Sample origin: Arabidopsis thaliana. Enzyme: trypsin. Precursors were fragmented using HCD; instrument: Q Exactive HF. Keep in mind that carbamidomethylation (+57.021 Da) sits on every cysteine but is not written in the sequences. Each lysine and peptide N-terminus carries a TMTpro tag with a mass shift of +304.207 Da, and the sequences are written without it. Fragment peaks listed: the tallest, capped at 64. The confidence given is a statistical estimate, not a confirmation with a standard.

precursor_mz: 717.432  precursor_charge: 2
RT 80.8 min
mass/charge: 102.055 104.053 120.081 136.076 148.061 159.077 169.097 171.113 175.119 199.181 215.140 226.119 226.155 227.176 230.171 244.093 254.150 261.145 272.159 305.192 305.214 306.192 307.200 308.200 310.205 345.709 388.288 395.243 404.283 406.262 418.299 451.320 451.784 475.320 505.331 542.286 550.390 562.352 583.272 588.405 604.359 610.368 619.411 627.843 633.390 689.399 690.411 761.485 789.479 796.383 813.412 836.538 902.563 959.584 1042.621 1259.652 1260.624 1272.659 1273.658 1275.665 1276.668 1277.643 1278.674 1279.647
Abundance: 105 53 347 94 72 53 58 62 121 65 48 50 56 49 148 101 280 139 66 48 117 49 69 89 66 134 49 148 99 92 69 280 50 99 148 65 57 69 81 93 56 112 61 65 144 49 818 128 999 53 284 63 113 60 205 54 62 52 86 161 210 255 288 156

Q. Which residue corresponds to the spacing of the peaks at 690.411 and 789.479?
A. They sit 99.068 apart, and that matches valine (V) (residue mass 99.068).

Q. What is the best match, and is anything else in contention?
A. TVGAGVIGTILE (near certain, 99%)

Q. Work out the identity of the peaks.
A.
Imm-E 102.055
y1 148.061
internal IGT-H2O 254.150
y2 261.145
internal IGT 272.159
intact tag 305.214
b1 406.262
b2 505.331
b3 562.352
b4 633.390
b5 690.411
a6 761.485
b6 789.479
b7 902.563
b8 959.584
b9-H2O 1042.621

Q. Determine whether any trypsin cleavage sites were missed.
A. The peptide contains none.